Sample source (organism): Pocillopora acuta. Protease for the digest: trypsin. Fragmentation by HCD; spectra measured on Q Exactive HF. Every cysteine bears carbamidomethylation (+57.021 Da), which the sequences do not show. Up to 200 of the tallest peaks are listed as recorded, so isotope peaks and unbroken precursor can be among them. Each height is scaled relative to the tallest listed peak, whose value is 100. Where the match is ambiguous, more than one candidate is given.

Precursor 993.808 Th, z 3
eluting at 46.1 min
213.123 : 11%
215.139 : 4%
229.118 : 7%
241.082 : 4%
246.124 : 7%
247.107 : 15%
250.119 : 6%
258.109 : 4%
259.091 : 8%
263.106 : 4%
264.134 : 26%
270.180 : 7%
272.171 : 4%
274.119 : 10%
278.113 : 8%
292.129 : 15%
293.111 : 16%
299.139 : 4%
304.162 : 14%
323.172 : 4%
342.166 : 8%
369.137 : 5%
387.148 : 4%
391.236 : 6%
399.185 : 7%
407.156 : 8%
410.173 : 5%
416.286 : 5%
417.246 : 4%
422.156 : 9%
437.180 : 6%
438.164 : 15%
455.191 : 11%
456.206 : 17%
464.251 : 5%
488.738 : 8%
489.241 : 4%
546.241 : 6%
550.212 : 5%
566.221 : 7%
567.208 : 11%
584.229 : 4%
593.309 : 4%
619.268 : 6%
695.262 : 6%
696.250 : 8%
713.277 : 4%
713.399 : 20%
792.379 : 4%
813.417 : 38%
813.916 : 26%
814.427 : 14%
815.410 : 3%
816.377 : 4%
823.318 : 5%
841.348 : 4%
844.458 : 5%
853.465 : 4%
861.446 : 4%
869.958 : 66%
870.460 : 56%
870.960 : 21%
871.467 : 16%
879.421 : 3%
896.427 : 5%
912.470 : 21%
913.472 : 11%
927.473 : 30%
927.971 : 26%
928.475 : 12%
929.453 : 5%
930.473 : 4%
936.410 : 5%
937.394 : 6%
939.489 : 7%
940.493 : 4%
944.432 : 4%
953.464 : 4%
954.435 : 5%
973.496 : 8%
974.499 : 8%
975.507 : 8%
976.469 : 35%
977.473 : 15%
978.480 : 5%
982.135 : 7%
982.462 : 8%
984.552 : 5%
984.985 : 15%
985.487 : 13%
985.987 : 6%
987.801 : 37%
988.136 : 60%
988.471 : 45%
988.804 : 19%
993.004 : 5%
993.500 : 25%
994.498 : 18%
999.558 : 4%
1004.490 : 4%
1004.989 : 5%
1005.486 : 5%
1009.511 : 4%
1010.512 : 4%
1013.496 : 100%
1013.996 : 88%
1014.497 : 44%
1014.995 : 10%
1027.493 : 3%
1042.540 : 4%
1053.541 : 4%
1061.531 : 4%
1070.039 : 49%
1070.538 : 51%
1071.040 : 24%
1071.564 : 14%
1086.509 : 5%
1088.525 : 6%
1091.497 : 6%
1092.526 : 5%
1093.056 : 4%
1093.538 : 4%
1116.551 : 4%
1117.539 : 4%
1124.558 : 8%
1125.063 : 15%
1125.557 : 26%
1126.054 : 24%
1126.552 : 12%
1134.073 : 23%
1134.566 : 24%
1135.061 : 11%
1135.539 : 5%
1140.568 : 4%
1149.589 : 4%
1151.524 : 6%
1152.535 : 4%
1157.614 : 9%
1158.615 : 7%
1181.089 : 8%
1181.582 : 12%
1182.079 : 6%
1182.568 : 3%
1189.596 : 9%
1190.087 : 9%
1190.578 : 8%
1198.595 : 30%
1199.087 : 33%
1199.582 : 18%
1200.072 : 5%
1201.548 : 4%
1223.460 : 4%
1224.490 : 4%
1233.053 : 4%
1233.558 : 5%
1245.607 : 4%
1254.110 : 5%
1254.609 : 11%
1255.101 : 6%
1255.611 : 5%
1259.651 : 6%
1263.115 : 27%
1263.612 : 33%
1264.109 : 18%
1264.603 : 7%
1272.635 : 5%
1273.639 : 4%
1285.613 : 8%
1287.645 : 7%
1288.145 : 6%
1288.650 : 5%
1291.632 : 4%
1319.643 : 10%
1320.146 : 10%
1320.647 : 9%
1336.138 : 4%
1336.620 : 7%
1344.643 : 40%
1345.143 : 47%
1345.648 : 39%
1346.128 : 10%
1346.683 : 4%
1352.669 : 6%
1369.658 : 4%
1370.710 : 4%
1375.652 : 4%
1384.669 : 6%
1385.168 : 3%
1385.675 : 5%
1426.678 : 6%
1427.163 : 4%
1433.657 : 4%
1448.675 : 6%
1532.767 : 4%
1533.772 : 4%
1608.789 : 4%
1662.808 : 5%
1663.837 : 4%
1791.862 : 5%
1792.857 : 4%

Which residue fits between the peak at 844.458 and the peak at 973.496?
gap=129.038; residue=glutamate (E); residue mass=129.043

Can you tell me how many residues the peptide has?
Residue count: 25.

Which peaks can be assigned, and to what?
y2 +ER 304.162; y7 844.458; y8 +E 973.496; y9 +D 1088.525; y14++ 813.417; y15++ +L 869.958; y16++ +D 927.473; y17++ +D 984.985; y18++ +G 1013.496; y19++ +L 1070.039; y20++ +Q 1134.073; y21++ +E 1198.595; y22++ +E 1263.115; y23++ +Y 1344.643; b2 +QY 292.129; b3 +Y 455.191; b5 +EE 713.277; y14-NH3 1608.789; y15-NH3++ 861.446; y17-NH3++ 976.469; y18-H2O++ 1004.490; y19-NH3++ 1061.531; y20-H2O++ 1125.063; y20-NH3++ 1125.557; y22-H2O++ 1254.110; y23-NH3++ 1336.138; b2-H2O 274.119; b3-H2O 437.180; b3-NH3 438.164; b4-H2O 566.221; b4-NH3 567.208; b5-H2O 695.262; b5-NH3 696.250; b7-H2O 936.410; b7-NH3 937.394; a2 264.134; p-H2O+++ 987.801; int. DL 229.118; int. EE-H2O 241.082; int. EQ 258.109; int. EE 259.091; int. YE 293.111; int. YEE 422.156; int. YEEQ 550.212; y14++ 13C 813.916; y15++ 13C 870.460; y15++ 13C2 870.960; y15++ 13C3 871.467; y16++ 13C 927.971; y16++ 13C2 928.475; y8 13C 974.499; y8 13C2 975.507; y17++ 13C 985.487; y17++ 13C2 985.987; p-H2O+++ 13C 988.136; p-H2O+++ 13C2 988.471; p-H2O+++ 13C3 988.804; y18-H2O++ 13C 1004.989; y18-H2O++ 13C2 1005.486; y18++ 13C 1013.996; y18++ 13C2 1014.497; y18++ 13C3 1014.995; y19++ 13C 1070.538; y19++ 13C2 1071.040; y20-NH3++ 13C 1126.054; y20-NH3++ 13C2 1126.552; y20++ 13C 1134.566; y20++ 13C2 1135.061; y21++ 13C 1199.087; y21++ 13C2 1199.582; y22-H2O++ 13C 1254.609; y22-H2O++ 13C2 1255.101; y22-H2O++ 13C3 1255.611; y22++ 13C 1263.612; y22++ 13C2 1264.109; y22++ 13C3 1264.603; y23++ 13C 1345.143; y23++ 13C2 1345.648

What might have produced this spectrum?
1. QYYEEQLGDDLPNAVRDELNALEER: 99%

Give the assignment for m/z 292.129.
Ion b2 is the peak at m/z 292.129: the first 2 residues (QY), charge 1+.

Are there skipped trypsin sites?
n = 1; after R16.

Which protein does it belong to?
phosphoenolpyruvate carboxykinase (GTP) (PMEA_00000561, A0AAU9VP42, Pocillopora meandrina), residues 618 to 642.